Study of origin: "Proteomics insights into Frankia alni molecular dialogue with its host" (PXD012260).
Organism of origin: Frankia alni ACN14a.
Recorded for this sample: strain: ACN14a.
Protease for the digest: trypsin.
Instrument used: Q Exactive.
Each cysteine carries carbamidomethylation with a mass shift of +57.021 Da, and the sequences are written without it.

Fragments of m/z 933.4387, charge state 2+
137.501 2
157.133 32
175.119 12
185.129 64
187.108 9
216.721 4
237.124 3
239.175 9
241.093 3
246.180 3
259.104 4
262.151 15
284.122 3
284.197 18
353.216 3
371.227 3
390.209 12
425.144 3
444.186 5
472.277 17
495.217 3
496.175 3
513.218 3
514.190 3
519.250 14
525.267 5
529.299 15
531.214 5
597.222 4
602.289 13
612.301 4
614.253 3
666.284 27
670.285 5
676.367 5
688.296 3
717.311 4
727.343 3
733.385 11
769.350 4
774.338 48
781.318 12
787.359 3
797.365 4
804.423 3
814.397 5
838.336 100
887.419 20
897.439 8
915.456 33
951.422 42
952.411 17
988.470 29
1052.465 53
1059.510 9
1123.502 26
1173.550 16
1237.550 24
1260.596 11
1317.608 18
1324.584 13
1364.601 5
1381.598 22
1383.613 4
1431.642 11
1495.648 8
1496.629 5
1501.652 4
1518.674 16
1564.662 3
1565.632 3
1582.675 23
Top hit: ALVSNGSNATIGDM[+15.9949]EQSR
Reliability: high
Mods: oxidation on M14
Elemental formula: C73H124N24O31S
Theoretical neutral mass: 1864.8585 Da
Precursor mass error: +2.3 ppm
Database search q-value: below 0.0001
Residues whose order the peaks leave open: A1-L2
Interpreted peaks:
175.119,y1
262.151,y2
390.209,y3
519.250,y4
666.284,y5
781.318,y6
838.336,y7
951.422,y8
1052.465,y9
1123.502,y10
1237.550,y11
1324.584,y12
1381.598,y13
1495.648,y14
1582.675,y15
185.129,b2
284.197,b3
371.227,b4
814.397,b9
915.456,b10
602.289,y5-CH4SO
717.311,y6-CH4SO
774.338,y7-CH4SO
887.419,y8-CH4SO
988.470,y9-CH4SO
1059.510,y10-CH4SO
1173.550,y11-CH4SO
1317.608,y13-CH4SO
1431.642,y14-CH4SO
1518.674,y15-CH4SO
1564.662,y15-H2O
1565.632,y15-NH3
353.216,b4-H2O
525.267,b6-NH3
612.301,b7-NH3
897.439,b10-H2O
157.133,a2
187.108,VS internal
241.093,SNG-H2O internal
259.104,SNG internal